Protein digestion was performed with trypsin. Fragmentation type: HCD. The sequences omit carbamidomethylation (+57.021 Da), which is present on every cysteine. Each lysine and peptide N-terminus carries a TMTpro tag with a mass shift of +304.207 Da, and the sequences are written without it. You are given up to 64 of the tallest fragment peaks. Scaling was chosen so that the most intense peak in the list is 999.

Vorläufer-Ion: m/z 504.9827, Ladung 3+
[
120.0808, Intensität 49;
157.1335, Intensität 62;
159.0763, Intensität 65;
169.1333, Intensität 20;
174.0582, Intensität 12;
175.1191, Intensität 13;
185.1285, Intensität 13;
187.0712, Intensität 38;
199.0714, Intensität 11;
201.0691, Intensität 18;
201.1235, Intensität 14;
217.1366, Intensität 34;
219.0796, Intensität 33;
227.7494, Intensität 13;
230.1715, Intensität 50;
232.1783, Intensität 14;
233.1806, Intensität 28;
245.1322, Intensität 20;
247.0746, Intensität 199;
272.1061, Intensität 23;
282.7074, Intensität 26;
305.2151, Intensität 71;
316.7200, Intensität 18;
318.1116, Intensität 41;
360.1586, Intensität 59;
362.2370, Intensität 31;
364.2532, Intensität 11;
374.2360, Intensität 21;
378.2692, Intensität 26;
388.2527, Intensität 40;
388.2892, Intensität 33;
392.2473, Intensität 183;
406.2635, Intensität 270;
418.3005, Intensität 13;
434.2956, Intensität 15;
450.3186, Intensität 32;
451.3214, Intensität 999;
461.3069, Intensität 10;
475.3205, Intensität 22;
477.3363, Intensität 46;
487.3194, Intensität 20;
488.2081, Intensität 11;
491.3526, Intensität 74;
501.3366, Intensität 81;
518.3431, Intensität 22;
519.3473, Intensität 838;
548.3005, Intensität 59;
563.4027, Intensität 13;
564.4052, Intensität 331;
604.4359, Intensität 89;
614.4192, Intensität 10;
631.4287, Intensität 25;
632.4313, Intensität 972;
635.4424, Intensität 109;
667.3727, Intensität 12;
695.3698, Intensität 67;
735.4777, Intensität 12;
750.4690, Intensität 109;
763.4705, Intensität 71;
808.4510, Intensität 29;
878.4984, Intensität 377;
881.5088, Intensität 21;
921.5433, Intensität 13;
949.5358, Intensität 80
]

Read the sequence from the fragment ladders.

The 3+ precursor ion, m/z 504.9827, has neutral mass 1511.926 Da.

y-ion series, C-terminus onward, starting at 19.018 (water plus a proton):
y1 451.3214: +432.3036 = K(+304.21)
y2 564.4052: +113.0838 = L/I
y3 635.4424: +71.0372 = A
y4 750.4690: +115.0266 = D
y5 881.5088: +131.0398 = M
Beyond the last y ion, up to the whole peptide (MH+): 631.42 = residues not identified by this step

The b ions, taken from the N-terminus, build up from a proton (1.007):
b1 406.2635: +405.2562 = T with the terminal +304.21
b2 519.3473: +113.0838 = L/I
b3 632.4313: +113.0840 = L/I
b4 763.4705: +131.0392 = M
b5 878.4984: +115.0279 = D
b6 949.5358: +71.0374 = A
Delta (MH+ - H2O - last b): 545.39 = a gap, perhaps K(+304.21) + L/I

The peptide in the match is TLLMDALK, at 1511.924 Da by calculation. The steps do not tell L from I, so the letters chosen there are not shown by the ladders.

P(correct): 0.99
Peak labels: 157.1335 = internal-AL-CO, 159.0763 = internal-DA-CO, 185.1285 = internal-AL, 187.0712 = internal-DA, 217.1366 = internal-LM-CO, 219.0796 = internal-MD-CO, 245.1322 = internal-LM, 247.0746 = internal-MD, 282.7074 = y2++, 305.2151 = whole tag, 318.1116 = internal-MDA, 360.1586 = internal-LMD, 378.2692 = a1+, 406.2635 = b1+, 434.2956 = y1-NH3+, 451.3214 = y1+, 491.3526 = a2+, 501.3366 = b2-H2O+, 519.3473 = b2+, 564.4052 = y2+, 604.4359 = a3+, 614.4192 = b3-H2O+, 632.4313 = b3+, 635.4424 = y3+, 735.4777 = a4+, 750.4690 = y4+, 763.4705 = b4+, 878.4984 = b5+, 881.5088 = y5+, 921.5433 = a6+, 949.5358 = b6+